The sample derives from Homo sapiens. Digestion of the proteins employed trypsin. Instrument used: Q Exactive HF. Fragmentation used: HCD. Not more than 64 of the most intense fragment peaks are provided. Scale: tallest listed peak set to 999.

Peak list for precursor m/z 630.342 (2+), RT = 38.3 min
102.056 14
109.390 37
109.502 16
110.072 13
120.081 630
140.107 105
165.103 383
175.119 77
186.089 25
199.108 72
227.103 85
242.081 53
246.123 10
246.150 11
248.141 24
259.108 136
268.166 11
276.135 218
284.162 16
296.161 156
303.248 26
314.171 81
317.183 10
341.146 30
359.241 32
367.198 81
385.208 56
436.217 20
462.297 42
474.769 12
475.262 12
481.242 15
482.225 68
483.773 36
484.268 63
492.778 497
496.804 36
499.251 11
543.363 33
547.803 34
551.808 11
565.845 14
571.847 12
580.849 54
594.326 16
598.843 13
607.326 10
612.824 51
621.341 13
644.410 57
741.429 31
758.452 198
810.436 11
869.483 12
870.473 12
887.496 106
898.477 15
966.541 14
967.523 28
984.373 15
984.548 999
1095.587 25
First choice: FQPENTK(prop)K(prop)R 90%
Modifications: propionylation on K7 and propionylation on K8
Formula: C56H90N16O17
Matched intensity: 70%
Cleavages seen: 7 of 8
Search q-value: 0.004
Protein: Glia-derived nexin (SERPINE2, P07093)
Protein positions: 197-205
Precursor neutral mass: 1258.669 Da
Order taken from the database: F1-Q2
Fragment matches:
- 175.119: y1
- 359.241: y2
- 543.363: y3
- 644.410: y4
- 758.452: y5
- 887.496: y6
- 984.548: y7
- 492.778: y7++
- 276.135: b2
- 741.429: y5-NH3
- 869.483: y6-H2O
- 870.473: y6-NH3
- 966.541: y7-H2O
- 967.523: y7-NH3
- 483.773: y7-H2O++
- 484.268: y7-NH3++
- 1095.587: y8-NH3
- 547.803: y8-H2O++
- 259.108: b2-NH3
- 248.141: a2
- 621.341: prec-H2O++
- 199.108: internal PE-CO
- 227.103: internal PE
- 341.146: internal PEN
- 810.436: internal PENTK(prop)K(prop)
- 102.056: imm(E)
- 120.081: imm(F)